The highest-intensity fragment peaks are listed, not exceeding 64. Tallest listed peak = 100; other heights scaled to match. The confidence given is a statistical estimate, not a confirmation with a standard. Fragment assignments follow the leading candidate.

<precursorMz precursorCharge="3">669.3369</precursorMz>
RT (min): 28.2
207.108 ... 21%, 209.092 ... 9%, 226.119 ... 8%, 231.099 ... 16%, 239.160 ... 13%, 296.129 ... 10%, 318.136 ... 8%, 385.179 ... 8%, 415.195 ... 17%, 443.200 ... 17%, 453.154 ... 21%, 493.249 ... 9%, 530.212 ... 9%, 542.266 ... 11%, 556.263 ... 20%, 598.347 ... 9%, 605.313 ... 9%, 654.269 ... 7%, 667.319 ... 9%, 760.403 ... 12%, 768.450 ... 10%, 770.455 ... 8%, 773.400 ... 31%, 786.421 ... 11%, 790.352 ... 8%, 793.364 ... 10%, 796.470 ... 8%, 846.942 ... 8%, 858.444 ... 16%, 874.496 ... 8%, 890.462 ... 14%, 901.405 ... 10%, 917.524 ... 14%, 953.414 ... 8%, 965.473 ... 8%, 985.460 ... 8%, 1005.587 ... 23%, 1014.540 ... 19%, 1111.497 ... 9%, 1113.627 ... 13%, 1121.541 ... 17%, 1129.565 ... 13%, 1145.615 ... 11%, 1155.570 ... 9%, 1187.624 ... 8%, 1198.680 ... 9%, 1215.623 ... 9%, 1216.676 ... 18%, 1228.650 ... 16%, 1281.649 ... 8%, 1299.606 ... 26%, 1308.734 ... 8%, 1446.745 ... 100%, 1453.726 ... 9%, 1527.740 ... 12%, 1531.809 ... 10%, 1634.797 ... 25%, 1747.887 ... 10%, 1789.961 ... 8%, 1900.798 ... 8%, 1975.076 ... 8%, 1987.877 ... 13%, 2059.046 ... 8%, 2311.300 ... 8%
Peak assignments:
- 231.10: y2 +PD
- 318.14: y3 +S
- 530.21: y5 +PD
- 1014.54: y9
- 1113.63: y10 +V
- 1228.65: y11 +D
- 1446.75: y13 +FA
- 773.40: y14(2+) +V
- 846.94: y15(2+) +F
- 890.46: y16(2+) +S
- 1281.65: y12-H2O
- 1527.74: y14-H2O
- 209.09: b2-H2O
- 296.13: b3-H2O
- 443.20: b4-H2O
- 542.27: b5-H2O
- 760.40: b7-H2O
Plausible peptides: {"EPSFVFADVIRKSPDSPD": "99%"}
PTMs: none | Elemental formula: C90H136N22O30 | Calculated monoisotopic mass: 2004.9793 Da | Share of listed intensity explained: 36% | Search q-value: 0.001 | From protein: Semaphorin-4D (SEMA4D, Q92854) | Location: 208-225 | Taxon: Homo sapiens | Measured neutral mass: 2004.989 Da

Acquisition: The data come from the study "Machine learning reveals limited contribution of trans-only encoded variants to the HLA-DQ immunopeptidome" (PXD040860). Origin (species): Homo sapiens. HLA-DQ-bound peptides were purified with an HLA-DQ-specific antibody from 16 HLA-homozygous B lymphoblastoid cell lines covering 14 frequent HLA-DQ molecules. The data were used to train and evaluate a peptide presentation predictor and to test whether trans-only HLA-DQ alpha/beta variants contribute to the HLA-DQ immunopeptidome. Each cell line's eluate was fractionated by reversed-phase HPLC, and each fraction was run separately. Recorded for this sample: run type: fraction series; strain: IHW09075; material: HLA-homozygous B lymphoblastoid cells; medium: RPMI with 15% fetal bovine serum and sodium pyruvate; extract: HLA-DQ-bound peptides (SPVL3 antibody affinity eluate); fraction: RP-HPLC fraction 23. No protease digestion was performed before the peptides were measured. MS instrument: TripleTOF 5600.